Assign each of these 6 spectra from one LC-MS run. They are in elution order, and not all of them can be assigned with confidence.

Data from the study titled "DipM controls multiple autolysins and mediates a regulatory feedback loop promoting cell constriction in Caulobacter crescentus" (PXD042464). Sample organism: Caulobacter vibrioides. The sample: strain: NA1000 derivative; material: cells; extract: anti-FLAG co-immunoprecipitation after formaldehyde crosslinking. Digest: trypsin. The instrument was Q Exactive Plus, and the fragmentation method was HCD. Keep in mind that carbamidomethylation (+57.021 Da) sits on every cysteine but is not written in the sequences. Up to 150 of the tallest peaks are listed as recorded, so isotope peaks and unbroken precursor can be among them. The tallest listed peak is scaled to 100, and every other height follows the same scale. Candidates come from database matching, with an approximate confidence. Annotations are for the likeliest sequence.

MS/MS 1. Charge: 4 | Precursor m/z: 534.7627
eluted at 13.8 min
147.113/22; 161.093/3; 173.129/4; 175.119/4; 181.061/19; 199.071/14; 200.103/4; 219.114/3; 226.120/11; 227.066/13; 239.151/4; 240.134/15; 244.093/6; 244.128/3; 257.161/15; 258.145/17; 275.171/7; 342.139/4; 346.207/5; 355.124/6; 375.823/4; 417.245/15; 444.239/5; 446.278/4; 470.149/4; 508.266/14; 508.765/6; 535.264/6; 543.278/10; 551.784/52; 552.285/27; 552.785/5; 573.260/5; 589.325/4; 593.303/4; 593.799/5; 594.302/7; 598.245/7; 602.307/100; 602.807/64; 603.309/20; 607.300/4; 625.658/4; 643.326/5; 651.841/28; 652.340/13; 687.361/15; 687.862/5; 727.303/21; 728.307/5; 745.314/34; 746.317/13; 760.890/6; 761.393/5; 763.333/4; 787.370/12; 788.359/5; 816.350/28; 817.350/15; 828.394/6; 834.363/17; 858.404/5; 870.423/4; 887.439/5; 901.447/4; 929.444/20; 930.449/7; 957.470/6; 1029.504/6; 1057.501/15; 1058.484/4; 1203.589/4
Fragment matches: y1 147.11, internal AQ 200.10, internal FA 219.11, b2-H2O 227.07, internal DQ 244.09, internal DK 244.13, y2-H2O 257.16, y2-NH3 258.15, y2 275.17, y3 346.21, b3-H2O 355.12, y4 417.25, y8++ 444.24, internal KFAV 446.28, b4-H2O 470.15, y9++ 508.27, y9++ M+1 508.77, y10-NH3++ 543.28, y10++ 551.78, y10++ M+1 552.29, y10++ M+2 552.79, y11-H2O++ 593.30, y11-NH3++ 593.80, y11-NH3++ M+1 594.30, b5-H2O 598.25, y11++ 602.31, y11++ M+1 602.81, y11++ M+2 603.31, y12-NH3++ 643.33, y12++ 651.84, y12++ M+1 652.34, y13++ 687.36, y13++ M+1 687.86, b6-H2O 745.31, b6-H2O M+1 746.32, y14++ 760.89, y14++ M+1 761.39, b6 763.33, b14-NH3++ 787.37, b7-H2O 816.35, b7-H2O M+1 817.35, b7 834.36, y11 1203.59
Candidate: EDQDKFAVTSQNRAEAAQK - 0.99
Mass error: -1.2 ppm | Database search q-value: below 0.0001 | Measured neutral mass: 2135.022 Da

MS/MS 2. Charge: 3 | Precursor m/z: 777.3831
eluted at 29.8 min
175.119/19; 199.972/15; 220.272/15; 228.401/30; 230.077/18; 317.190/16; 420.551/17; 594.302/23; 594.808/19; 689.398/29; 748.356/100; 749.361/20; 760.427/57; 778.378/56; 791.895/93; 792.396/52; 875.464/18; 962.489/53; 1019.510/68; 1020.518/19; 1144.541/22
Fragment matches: y1 175.12, b3 230.08, y3 317.19, y13++ 594.30, y13++ M+1 594.81, y7 689.40, b7 748.36, b7 M+1 749.36, y8 760.43, y18++ 791.90, y18++ M+1 792.40, y9 875.46, y10 962.49, y11 1019.51, y11 M+1 1020.52
Candidate: DGGIKYNPPSGGPAGSDATSAIAAR - 0.90
Mass error: -1.0 ppm | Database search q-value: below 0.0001 | Measured neutral mass: 2329.127 Da

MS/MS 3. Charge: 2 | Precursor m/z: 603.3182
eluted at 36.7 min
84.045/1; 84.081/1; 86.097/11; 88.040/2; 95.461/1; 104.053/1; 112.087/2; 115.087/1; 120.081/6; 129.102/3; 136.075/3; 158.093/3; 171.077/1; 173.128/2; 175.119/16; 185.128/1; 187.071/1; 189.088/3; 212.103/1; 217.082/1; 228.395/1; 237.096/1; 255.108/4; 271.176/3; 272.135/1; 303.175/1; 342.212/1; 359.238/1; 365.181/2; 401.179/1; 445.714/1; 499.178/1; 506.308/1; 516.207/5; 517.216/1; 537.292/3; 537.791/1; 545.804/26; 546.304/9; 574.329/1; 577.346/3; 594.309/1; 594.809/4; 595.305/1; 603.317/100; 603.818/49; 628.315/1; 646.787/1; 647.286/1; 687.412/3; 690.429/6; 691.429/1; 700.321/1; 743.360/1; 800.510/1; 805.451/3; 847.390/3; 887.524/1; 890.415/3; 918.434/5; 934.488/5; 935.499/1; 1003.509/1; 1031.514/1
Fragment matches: E-H2O immonium 84.05, L/I immonium 86.10, a1 88.04, R-NH3 immonium 112.09, F immonium 120.08, y1-NH3 158.09, y1 175.12, internal LA 185.13, b2-NH3 255.11, y2-NH3 271.18, b2 272.14, y3-NH3 342.21, y3 359.24, b3 401.18, b4-NH3 499.18, y4 506.31, b4 516.21, y9-NH3++ 537.29, y9-NH3++ M+1 537.79, y9++ 545.80, y9++ M+1 546.30, y5 577.35, prec-H2O++ 594.31, prec-NH3++ 594.81, prec-NH3++ M+1 595.31, prec++ 603.32, prec++ M+1 603.82, y6 690.43, y6 M+1 691.43, b6 700.32, y7 805.45, b7 847.39, b8 918.43, y8 934.49, y8 M+1 935.50, b9 1031.51
Candidate: DREDLAFALR - 0.99
Mass error: +1.5 ppm | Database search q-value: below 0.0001 | Measured neutral mass: 1204.622 Da

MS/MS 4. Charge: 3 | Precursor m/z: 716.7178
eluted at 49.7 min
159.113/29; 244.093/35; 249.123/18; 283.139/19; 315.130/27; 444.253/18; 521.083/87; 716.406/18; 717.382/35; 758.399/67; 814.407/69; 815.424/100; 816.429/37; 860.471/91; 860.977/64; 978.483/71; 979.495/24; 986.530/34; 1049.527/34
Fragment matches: internal FT 249.12, b3-H2O 283.14, y8 758.40, y9 815.42, y9 M+1 816.43, y10 978.48, y10 M+1 979.50, b10 986.53, y11 1049.53
Candidate: GDKLFTGPVAIAYGPDAVSAAK - 0.60
Measured neutral mass: 2147.132 Da

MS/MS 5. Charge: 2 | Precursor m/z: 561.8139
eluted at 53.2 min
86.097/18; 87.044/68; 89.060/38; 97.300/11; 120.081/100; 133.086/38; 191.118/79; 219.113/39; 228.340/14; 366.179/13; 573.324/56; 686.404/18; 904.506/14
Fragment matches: L/I immonium 86.10, F immonium 120.08, a2 191.12, b2 219.11, b3 366.18, y5 573.32, y6 686.40, y8 904.51
Candidate: AFFALPVETK - 0.90
Mass error: +1.0 ppm | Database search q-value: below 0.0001 | Measured neutral mass: 1121.613 Da

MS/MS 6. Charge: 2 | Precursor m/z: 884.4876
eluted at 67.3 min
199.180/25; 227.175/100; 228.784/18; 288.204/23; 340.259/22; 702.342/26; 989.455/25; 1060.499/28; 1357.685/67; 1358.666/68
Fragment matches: a2 199.18, b2 227.18, y2 288.20, b3 340.26, y6 702.34, y8 989.46, y9 1060.50, y12 1357.69
Candidate: LLLAPSLAWTPSDDLR - 0.90
Mass error: +2.2 ppm | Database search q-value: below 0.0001 | Measured neutral mass: 1766.961 Da